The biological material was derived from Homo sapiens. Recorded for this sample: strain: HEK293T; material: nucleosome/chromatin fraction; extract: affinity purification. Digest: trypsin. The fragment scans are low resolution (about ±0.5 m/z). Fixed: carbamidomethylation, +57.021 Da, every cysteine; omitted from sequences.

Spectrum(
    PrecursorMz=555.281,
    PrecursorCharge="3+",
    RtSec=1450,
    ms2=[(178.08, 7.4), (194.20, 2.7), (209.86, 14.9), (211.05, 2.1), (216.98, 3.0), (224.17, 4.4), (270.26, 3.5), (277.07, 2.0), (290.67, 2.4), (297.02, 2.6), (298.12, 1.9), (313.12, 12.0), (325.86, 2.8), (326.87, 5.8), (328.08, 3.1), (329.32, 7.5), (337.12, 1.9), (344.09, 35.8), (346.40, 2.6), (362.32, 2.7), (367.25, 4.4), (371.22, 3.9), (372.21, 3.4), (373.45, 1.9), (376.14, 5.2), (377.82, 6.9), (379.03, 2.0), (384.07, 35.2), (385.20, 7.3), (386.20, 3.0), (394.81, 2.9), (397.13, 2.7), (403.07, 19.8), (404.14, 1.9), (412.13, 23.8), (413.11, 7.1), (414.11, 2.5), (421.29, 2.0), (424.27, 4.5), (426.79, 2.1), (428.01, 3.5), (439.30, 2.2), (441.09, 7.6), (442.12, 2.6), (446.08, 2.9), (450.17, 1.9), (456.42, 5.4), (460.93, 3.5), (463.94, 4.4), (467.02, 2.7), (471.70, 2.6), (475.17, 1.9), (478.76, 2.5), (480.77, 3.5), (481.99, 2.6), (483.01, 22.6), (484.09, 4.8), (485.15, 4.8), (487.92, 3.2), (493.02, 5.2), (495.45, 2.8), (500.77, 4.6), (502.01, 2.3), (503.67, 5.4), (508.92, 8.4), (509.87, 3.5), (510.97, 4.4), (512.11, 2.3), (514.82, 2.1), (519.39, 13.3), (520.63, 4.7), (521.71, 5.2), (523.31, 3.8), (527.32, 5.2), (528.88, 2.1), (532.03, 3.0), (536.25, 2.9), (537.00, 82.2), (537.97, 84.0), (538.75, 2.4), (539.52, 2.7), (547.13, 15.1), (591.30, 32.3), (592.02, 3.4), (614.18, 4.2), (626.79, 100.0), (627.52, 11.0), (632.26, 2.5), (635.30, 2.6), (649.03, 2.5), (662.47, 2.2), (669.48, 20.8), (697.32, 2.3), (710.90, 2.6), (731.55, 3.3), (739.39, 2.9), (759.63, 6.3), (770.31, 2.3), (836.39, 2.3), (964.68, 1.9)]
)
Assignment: [Gln->pyro-Glu]-QSNVAAPGDATPPAEKK (confident, 98%)
PTMs: cyclisation to pyroglutamate on the N-terminus
Calculated monoisotopic mass: 1662.8213 Da
Matched intensity: 41%
Bond coverage: 4 of 16
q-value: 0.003
Species: Homo sapiens
Precursor neutral mass: 1662.821 Da
Identified fragments:
669.48,y6+
591.30,y12++
626.79,y13++
313.12,b3+
483.01,b5+
403.07,b9-H2O++
537.97,b12-H2O++
412.13,b4+ or b9++
547.13,b12++ or y11-H2O++
484.09,b5+ M+1